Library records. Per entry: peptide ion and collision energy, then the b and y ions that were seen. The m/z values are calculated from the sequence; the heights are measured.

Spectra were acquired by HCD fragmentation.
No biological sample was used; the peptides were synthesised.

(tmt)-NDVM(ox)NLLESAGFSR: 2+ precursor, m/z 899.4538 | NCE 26
```text
[175.119, 0.22] = y(1)
[262.151, 0.11] = y(2)
[344.213, 0.23] = b(1)
[409.219, 0.03] = y(3)
[459.240, 1.00] = b(2)
[466.241, 0.12] = y(4)
[537.278, 0.11] = y(5)
[558.308, 0.30] = b(3)
[624.310, 0.56] = y(6)
[705.344, 0.12] = b(4)
[753.353, 0.18] = y(7)
[819.387, 0.09] = b(5)
[866.437, 0.21] = y(8)
[932.471, 0.17] = b(6)
[979.521, 0.09] = y(9)
[1045.555, 0.18] = b(7)
[1093.564, 0.12] = y(10)
[1174.598, 0.33] = b(8)
[1240.599, 0.13] = y(11)
[1261.630, 0.07] = b(9)
[1332.667, 0.08] = b(10)
[1339.667, 0.36] = y(12)
[1454.694, 0.11] = y(13)
[1536.757, 0.05] = b(12)
[1623.789, 0.05] = b(13)
```

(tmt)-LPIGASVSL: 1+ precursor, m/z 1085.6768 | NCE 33
```text
[219.134, 0.04] = y(2)
[343.254, 1.00] = b(1)
[440.307, 0.14] = b(2)
[533.293, 0.02] = y(6)
[553.391, 0.28] = b(3)
[610.413, 0.21] = b(4)
[646.377, 0.02] = y(7)
[681.450, 0.28] = b(5)
[743.430, 0.49] = y(8)
[768.482, 0.39] = b(6)
[867.550, 0.24] = b(7)
[954.582, 0.15] = b(8)
```

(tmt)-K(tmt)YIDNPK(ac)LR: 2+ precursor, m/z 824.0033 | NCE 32
```text
[175.119, 0.23] = y(1)
[288.203, 0.02] = y(2)
[489.805, 0.09] = b(4)++
[546.826, 0.08] = b(5)++
[555.361, 0.12] = y(4)
[587.428, 0.18] = b(1)
[595.353, 0.04] = b(6)++
[669.404, 1.00] = y(5)
[680.405, 0.21] = b(7)++
[736.948, 0.11] = b(8)++
[750.491, 0.06] = b(2)
[784.431, 0.11] = y(6)
[863.576, 0.05] = b(3)
[897.515, 0.03] = y(7)
[978.602, 0.63] = b(4)
[1060.579, 0.12] = y(8)
[1092.645, 0.13] = b(5)
[1359.804, 0.02] = b(7)
[1472.888, 0.07] = b(8)
```

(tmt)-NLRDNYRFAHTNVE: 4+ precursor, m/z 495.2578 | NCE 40
```text
[148.060, 0.54] = y(1)
[247.129, 0.16] = y(2)
[307.203, 0.06] = b(3)++
[344.213, 0.19] = b(1)
[364.716, 0.28] = b(4)++
[387.882, 0.14] = b(7)+++
[421.738, 0.15] = b(5)++
[436.905, 0.20] = b(8)+++
[457.297, 0.10] = b(2)
[460.584, 0.68] = b(9)+++
[503.269, 0.09] = b(6)++
[506.271, 1.00] = b(10)+++
[539.953, 0.16] = b(11)+++
[577.967, 0.84] = b(12)+++
[581.320, 0.08] = b(7)++
[690.373, 0.15] = b(9)++
[758.902, 0.07] = b(10)++
[866.447, 0.04] = b(12)++
```

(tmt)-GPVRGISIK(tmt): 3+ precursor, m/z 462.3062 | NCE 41
```text
[287.192, 0.52] = b(1)
[320.211, 0.18] = b(4)++
[348.721, 0.07] = b(5)++
[376.276, 1.00] = y(1)
[384.244, 0.12] = b(2)
[405.263, 0.04] = b(6)++
[448.779, 0.13] = b(7)++
[483.313, 0.47] = b(3)
[489.360, 0.37] = y(2)
[501.337, 0.06] = y(7)++
[505.321, 0.05] = b(8)++
[549.863, 0.10] = y(8)++
[576.392, 0.96] = y(3)
[689.476, 0.11] = y(4)
[746.497, 0.44] = y(5)
[809.519, 0.05] = b(6)
[896.552, 0.05] = b(7)
```

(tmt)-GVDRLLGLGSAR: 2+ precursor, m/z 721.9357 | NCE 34
```text
[175.119, 1.00] = y(1)
[246.156, 0.06] = y(2)
[287.192, 0.18] = b(1)
[333.188, 0.07] = y(3)
[386.260, 0.12] = b(2)
[390.210, 0.06] = y(4)
[470.793, 0.04] = b(7)++
[471.796, 0.60] = y(9)++
[501.287, 0.75] = b(3)
[503.294, 0.09] = y(5)
[555.845, 0.04] = b(9)++
[560.315, 0.15] = y(6)
[578.844, 0.03] = y(11)++
[599.361, 0.15] = b(10)++
[634.880, 0.21] = b(11)++
[657.388, 0.15] = b(4)
[673.399, 0.16] = y(7)
[786.483, 0.35] = y(8)
[883.556, 0.10] = b(6)
[942.584, 0.19] = y(9)
[1053.662, 0.05] = b(8)
[1197.715, 0.07] = b(10)
```

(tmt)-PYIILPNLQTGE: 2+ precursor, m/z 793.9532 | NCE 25
```text
[148.060, 0.08] = y(1)
[205.082, 0.06] = y(2)
[306.130, 0.24] = y(3)
[434.188, 0.11] = y(4)
[490.286, 0.03] = b(2)
[547.272, 0.02] = y(5)
[603.370, 0.10] = b(3)
[716.454, 0.33] = b(4)
[758.368, 0.24] = y(7)
[829.539, 1.00] = b(5)
[871.452, 0.06] = y(8)
[1040.634, 0.12] = b(7)
[1153.718, 0.13] = b(8)
[1281.777, 0.08] = b(9)
```

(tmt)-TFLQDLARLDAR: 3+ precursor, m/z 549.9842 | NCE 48
```text
[175.119, 0.38] = y(1)
[246.156, 1.00] = y(2)
[315.688, 0.01] = y(5)++
[331.218, 0.32] = b(1)
[351.206, 0.02] = y(6)++
[361.183, 0.08] = y(3)
[407.748, 0.19] = y(7)++
[465.262, 0.01] = y(8)++
[474.267, 0.12] = y(4)
[478.286, 0.49] = b(2)
[587.843, 0.02] = b(8)++
[591.370, 0.21] = b(3)
[701.898, 0.03] = b(10)++
[719.429, 0.05] = b(4)
[737.417, 0.01] = b(11)++
[834.456, 0.16] = b(5)
[1018.577, 0.01] = b(7)
```

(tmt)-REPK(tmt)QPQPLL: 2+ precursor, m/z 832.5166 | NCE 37
```text
[245.186, 0.07] = y(2)
[342.239, 0.18] = y(3)
[386.271, 0.17] = b(1)
[515.314, 0.15] = b(2)
[549.345, 0.28] = b(5)++
[567.350, 0.07] = y(5)
[597.872, 0.14] = b(6)++
[661.901, 1.00] = b(7)++
[710.427, 0.17] = b(8)++
[766.969, 0.35] = b(9)++
[1097.683, 0.11] = b(5)
[1149.719, 0.13] = y(8)
[1322.794, 0.11] = b(7)
```

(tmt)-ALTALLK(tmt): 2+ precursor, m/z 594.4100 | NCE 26
```text
[301.207, 0.80] = b(1)
[376.276, 0.77] = y(1)
[414.291, 0.88] = b(2)
[489.360, 0.55] = y(2)
[515.339, 0.51] = b(3)
[586.376, 0.64] = b(4)
[602.444, 0.55] = y(3)
[673.481, 0.62] = y(4)
[699.460, 0.61] = b(5)
[774.529, 1.00] = y(5)
[812.544, 0.63] = b(6)
[887.613, 0.63] = y(6)
```

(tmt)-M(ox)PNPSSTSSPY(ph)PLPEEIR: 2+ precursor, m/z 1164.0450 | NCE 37
```text
[175.119, 0.58] = y(1)
[288.203, 0.72] = y(2)
[377.206, 0.83] = b(1)
[417.246, 0.34] = y(3)
[546.288, 0.06] = y(4)
[588.301, 0.21] = b(3)
[597.284, 0.08] = y(9)++
[643.341, 1.00] = y(5)
[756.425, 0.05] = y(6)
[853.478, 0.50] = y(7)
[870.398, 0.06] = y(15)++
[1096.507, 0.07] = y(8)
[1134.530, 0.09] = b(9)
[1193.560, 0.67] = y(9)
[1280.592, 0.21] = y(10)
[1367.624, 0.14] = y(11)
[1468.672, 0.09] = y(12)
[1555.704, 0.11] = y(13)
[1642.736, 0.06] = y(14)
[1739.789, 0.20] = y(15)
[1950.885, 0.13] = y(17)
```

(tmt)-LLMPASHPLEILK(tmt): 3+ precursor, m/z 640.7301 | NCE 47
```text
[343.254, 0.68] = b(1)
[376.276, 0.58] = y(1)
[456.338, 1.00] = b(2)
[489.360, 0.44] = y(2)
[490.283, 0.03] = b(7)++
[587.379, 0.85] = b(3)
[602.444, 0.19] = y(3)
[684.432, 0.05] = b(4)
[731.486, 0.16] = y(4)
[755.469, 0.18] = b(5)
[842.501, 0.14] = b(6)
[844.570, 0.06] = y(5)
[941.623, 0.07] = y(6)
[979.560, 0.01] = b(7)
```

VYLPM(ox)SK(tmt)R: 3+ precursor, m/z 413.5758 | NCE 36
```text
[175.119, 0.88] = y(1)
[263.139, 0.54] = b(2)
[266.692, 0.15] = y(2)++
[310.208, 0.23] = y(3)++
[383.726, 0.08] = y(4)++
[432.252, 1.00] = y(5)++
[488.794, 0.65] = y(6)++
[570.326, 0.35] = y(7)++
[619.409, 0.04] = y(3)
[863.497, 0.04] = y(5)
```

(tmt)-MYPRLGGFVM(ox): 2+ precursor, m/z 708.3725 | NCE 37
```text
[166.053, 0.67] = y(1)
[265.122, 0.21] = y(2)
[361.211, 0.88] = b(1)
[474.270, 0.07] = b(6)++
[502.781, 0.24] = b(7)++
[524.274, 0.95] = b(2)
[576.315, 1.00] = b(8)++
[621.327, 0.07] = b(3)
[625.849, 0.93] = b(9)++
[892.471, 0.12] = y(8)
[947.533, 0.07] = b(6)
[1004.555, 0.10] = b(7)
[1055.534, 0.17] = y(9)
[1151.623, 0.52] = b(8)
```